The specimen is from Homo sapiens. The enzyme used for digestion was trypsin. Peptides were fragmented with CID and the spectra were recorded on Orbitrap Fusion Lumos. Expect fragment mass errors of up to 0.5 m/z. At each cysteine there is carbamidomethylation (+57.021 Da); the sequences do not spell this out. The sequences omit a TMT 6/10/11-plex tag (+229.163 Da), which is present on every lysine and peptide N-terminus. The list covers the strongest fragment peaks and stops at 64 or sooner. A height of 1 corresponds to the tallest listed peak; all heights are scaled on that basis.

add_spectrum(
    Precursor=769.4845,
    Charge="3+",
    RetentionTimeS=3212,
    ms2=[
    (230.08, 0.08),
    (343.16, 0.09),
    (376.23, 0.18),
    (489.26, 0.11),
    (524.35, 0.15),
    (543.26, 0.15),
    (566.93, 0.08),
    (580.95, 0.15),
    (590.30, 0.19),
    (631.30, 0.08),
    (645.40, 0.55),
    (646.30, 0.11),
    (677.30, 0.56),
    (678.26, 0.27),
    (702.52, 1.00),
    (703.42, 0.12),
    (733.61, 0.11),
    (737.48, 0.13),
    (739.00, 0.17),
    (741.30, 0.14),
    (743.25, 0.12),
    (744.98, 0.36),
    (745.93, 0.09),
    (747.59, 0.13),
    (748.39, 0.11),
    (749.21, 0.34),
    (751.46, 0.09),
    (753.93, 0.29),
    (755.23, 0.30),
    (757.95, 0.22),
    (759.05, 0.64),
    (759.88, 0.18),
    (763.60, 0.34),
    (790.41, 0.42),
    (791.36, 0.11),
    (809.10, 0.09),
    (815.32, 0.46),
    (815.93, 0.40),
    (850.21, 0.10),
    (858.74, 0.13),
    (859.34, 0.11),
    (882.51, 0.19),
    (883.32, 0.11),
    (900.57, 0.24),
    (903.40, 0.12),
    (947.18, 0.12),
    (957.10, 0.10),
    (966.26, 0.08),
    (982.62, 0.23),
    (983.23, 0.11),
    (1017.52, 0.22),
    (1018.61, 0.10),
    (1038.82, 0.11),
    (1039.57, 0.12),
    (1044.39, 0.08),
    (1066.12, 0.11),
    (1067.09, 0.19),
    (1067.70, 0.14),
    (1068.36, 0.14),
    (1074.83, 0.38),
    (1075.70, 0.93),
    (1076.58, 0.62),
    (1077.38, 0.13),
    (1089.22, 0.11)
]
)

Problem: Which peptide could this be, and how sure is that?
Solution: {"LAEFKLENIISTLK": "99%"}

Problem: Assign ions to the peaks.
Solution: 343.16 = b1+, 376.23 = y1+, 489.26 = y2+, 524.35 = b5++, 543.26 = b3+, 580.95 = b6++, 590.30 = y3+, 645.40 = b7++, 677.30 = y4+, 678.26 = y4+ isotope, 702.52 = b8++, 759.05 = b9++, 763.60 = precursor-H2O+++, 790.41 = y5+, 791.36 = y5+ isotope, 809.10 = y10++, 815.32 = b10++, 882.51 = y11++, 900.57 = b12-H2O++, 903.40 = y6+, 947.18 = y12++, 957.10 = b13-H2O++, 966.26 = b13++, 982.62 = y13++, 1017.52 = y7+, 1018.61 = y7+ isotope

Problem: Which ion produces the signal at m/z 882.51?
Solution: For m/z 882.51, the assignment is y11++: the last 11 residues (FKLENIISTLK), charge 2+.

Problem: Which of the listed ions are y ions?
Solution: y1, y2, y3, y4, y5, y6, y7, y10, y11, y12 and y13.

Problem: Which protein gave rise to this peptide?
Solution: Intermembrane lipid transfer protein VPS13A (VPS13A, Q96RL7), residues 1427 to 1440.

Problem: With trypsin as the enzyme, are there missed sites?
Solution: No cut occurred after K5, so the count is 1.